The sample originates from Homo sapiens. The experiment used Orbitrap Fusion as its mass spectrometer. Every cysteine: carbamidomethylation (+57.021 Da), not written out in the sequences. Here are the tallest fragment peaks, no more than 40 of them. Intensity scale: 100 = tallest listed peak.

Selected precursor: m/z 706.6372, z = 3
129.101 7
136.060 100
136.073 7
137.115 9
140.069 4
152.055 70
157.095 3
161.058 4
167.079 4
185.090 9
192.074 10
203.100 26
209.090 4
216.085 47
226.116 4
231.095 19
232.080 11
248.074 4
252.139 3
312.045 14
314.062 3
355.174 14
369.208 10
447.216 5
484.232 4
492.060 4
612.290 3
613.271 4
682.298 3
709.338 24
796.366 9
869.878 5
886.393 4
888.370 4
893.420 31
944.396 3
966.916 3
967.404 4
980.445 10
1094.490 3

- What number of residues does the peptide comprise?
  It has 18 residues.

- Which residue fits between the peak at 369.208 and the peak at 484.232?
  The peaks are 115.024 apart, matching aspartate (D) with residue mass 115.027.

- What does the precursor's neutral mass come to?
  By the relation M = (m/z − 1.00728) × 3, M is 2116.890 Da.

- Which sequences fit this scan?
  TEMDK(+8)S(ph)PFNSPSPQDSPR(+10) (confidence 98%)

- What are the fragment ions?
  893.420 is y8, 203.100 is a2, 709.338 is y6, 231.095 is b2, 355.174 is y6^2, 369.208 is y3, 980.445 is y9, 796.366 is y7, 447.216 is y8^2, 869.878 is b16-H3PO4^2, 484.232 is y4, 613.271 is b5, 944.396 is y16^2, 1094.490 is y10, 612.290 is y5, 682.298 is b6-H3PO4

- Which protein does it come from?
  Nuclear factor 1 C-type (NFIC, P08651), residues 328 to 345.